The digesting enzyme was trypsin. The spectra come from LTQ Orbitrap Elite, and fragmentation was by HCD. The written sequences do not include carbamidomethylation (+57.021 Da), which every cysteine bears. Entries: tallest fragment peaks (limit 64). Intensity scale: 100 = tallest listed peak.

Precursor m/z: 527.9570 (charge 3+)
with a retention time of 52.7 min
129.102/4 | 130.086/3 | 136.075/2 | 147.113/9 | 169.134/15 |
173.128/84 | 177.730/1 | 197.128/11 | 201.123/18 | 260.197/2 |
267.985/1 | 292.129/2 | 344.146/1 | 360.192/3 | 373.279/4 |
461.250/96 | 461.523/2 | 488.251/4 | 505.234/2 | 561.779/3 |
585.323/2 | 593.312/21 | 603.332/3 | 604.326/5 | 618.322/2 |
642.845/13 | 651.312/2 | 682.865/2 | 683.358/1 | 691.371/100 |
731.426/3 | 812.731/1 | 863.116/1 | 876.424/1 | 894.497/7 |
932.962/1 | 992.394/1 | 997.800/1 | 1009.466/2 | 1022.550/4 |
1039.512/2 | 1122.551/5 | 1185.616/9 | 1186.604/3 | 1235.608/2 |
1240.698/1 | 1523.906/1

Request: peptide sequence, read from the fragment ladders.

The precursor ion at m/z 527.9570 carries charge 3+, so its neutral mass is 1580.849 Da.

y ladder (C-terminus first), start = water + proton (19.018):
y1 147.113: +128.095 = K
y2 260.197: +113.084 = L/I
y3 373.279: +113.082 = L/I
y5 603.332: +230.053 = perhaps D + D
y6 731.426: +128.094 = K
y7 894.497: +163.071 = Y
y8 1022.550: +128.053 = Q
y9 1185.616: +163.066 = Y
Remainder from the last y ion to MH+: 396.24 = unidentified residues

Reading, N- to C-terminus: [396.24]YQYK[230.053]LLK (unresolved stretches are given as masses). I and L are not distinguished.

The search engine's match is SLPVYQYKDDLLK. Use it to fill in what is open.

Gap 396.24 -> SLPV (396.237)
Gap 230.053 -> DD (230.054)
The peptide's calculated mass is 1580.845 Da.

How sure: firm, 99%
Assignments: 147.113 y1 | 260.197 y2 | 373.279 y3 | 603.332 y5 | 731.426 y6 | 894.497 y7 | 1022.550 y8 | 1185.616 y9 | 593.312 y9++ | 642.845 y10++ | 691.371 y11++ | 461.250 y11+++ | 201.123 b2 | 129.102 y1-H2O | 130.086 y1-NH3 | 585.323 y5-H2O | 682.865 y11-NH3++ | 173.128 a2 | 169.134 int(PV-CO) | 197.128 int(PV) | 292.129 int(YQ) | 344.146 int(DDL) | 360.192 int(PVY) | 488.251 int(PVYQ) | 651.312 int(PVYQY) | 136.075 Imm-Y